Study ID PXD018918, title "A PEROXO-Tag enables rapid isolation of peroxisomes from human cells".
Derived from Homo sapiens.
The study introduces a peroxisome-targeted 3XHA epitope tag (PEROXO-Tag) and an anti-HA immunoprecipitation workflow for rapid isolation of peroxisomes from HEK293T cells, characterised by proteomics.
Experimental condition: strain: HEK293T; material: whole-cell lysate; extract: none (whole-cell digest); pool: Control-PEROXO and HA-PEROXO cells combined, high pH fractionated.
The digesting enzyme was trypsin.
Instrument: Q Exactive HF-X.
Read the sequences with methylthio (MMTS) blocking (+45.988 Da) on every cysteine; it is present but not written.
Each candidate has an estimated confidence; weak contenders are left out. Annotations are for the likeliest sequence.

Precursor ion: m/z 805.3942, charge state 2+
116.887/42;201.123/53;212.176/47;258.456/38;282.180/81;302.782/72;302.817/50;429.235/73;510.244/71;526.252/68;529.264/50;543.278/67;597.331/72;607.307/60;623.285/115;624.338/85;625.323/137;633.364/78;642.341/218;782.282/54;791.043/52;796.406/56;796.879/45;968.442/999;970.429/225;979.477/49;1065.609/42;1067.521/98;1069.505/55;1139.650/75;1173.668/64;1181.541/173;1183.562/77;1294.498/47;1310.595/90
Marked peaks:
968.442 y8
642.341 b6
1181.541 y10
625.323 b6-NH3
1067.521 y9
1310.595 y11
624.338 b6-H2O
282.180 b3-H2O
1183.562 b11-H2O
429.235 b4
510.244 y4
526.252 b5-NH3
543.278 b5
201.123 b2
796.879 parent-NH3^2
Sequence: LSVENVPCIVTLCK
Est. probability: 0.90
Not ruled out: n/a
PTMs: only the fixed ones
Molecular formula: C68H120N16O20S4
Precursor error: -0.6 ppm
Backbone bonds with an ion: 6 of 13
Order not fixed by the main ion series: L1-S2, P7-V10, T11-K14